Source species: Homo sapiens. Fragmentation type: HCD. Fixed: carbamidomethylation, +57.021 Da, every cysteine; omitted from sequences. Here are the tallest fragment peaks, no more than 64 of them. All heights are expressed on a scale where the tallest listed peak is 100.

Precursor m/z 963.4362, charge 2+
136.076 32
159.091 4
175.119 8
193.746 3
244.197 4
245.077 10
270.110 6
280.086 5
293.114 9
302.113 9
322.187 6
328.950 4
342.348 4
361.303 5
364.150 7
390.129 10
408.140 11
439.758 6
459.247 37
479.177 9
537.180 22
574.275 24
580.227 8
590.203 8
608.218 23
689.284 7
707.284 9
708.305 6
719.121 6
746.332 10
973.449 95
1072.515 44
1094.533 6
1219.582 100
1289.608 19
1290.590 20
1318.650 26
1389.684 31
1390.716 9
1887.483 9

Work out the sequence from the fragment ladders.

From precursor m/z 963.4362 and charge 2+, the neutral mass comes to 1924.858 Da.

The y ions, taken from the C-terminus, build up from water plus a proton (19.018):
y1 175.119: +156.101 = R
y2 322.187: +147.068 = F
y3 459.247: +137.060 = H
y4 574.275: +115.028 = D
y ion 973.449: +399.174 = residues left unassigned
y ion 1072.515: +99.066 = V
y ion 1219.582: +147.067 = F
y ion 1318.650: +99.068 = V
y ion 1389.684: +71.034 = A
From the last y ion to the intact peptide (MH+): 536.18 = residues left unassigned

We read the b series from the N-terminus, starting from a proton (1.007):
b2 245.077: +244.070 = maybe D + E, or M(+15.99) + P; order not shown
b3 408.140: +163.063 = Y
b4 537.180: +129.040 = E
b5 608.218: +71.038 = A
b6 707.284: +99.066 = V

So far the sequence reads (244.070 Da)YEAVFV(399.174 Da)DHFR, with masses in place of the unread parts.

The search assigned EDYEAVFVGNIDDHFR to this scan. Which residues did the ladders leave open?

244.070: ED, 244.070 by calculation
399.174: GNID, 399.175 by calculation
Its calculated mass is 1924.859 Da, and the precursor gives 1924.858.

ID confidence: firm, 99%
Assigned peaks: {"136.076": "imm Y", "175.119": "y1", "245.077": "b2", "293.114": "int YE", "322.187": "y2", "364.150": "int YEA", "390.129": "b3-18", "408.140": "b3", "459.247": "y3", "479.177": "int DYEA", "537.180": "b4", "574.275": "y4", "580.227": "a5", "590.203": "b5-18", "608.218": "b5", "689.284": "b6-18", "707.284": "b6", "973.449": "y8", "1072.515": "y9", "1219.582": "y10", "1318.650": "y11", "1389.684": "y12"}